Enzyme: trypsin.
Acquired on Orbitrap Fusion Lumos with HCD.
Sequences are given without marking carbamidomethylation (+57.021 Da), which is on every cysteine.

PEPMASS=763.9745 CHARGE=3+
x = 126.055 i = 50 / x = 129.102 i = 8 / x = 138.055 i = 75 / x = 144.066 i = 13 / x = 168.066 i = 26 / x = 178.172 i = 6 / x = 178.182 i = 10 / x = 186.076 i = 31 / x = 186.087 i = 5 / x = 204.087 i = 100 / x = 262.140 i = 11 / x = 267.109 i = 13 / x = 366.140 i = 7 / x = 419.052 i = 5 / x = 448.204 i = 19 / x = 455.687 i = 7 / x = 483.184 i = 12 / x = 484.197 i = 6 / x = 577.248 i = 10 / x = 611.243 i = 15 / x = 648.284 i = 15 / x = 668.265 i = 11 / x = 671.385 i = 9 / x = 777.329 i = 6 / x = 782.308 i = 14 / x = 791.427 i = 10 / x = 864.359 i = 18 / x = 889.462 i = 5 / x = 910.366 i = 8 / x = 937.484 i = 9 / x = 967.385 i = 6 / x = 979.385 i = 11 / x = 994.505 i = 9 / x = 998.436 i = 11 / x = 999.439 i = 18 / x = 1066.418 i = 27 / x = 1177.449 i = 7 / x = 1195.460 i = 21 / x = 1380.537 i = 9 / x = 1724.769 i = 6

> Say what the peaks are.
y2 (262.14) | y4 (448.20) | y5 (577.25) | y6 (648.28) | y7 (777.33) | y8 (864.36) | y9 (979.39) | y10 (1066.42) | y11 (1195.46) | y13 (1380.54) | b2 (267.11) | b4 (483.18) | b5 (611.24) | b6 (668.27) | b7 (782.31) | b8 (910.37) | b8++ (455.69) | b9 (967.39) | b9++ (484.20) | y1-H2O (129.10) | y11-H2O (1177.45)

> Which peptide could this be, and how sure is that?
HQ(+0.98)SEQGNQGQESDSEAEGEDK (almost certain, 98%)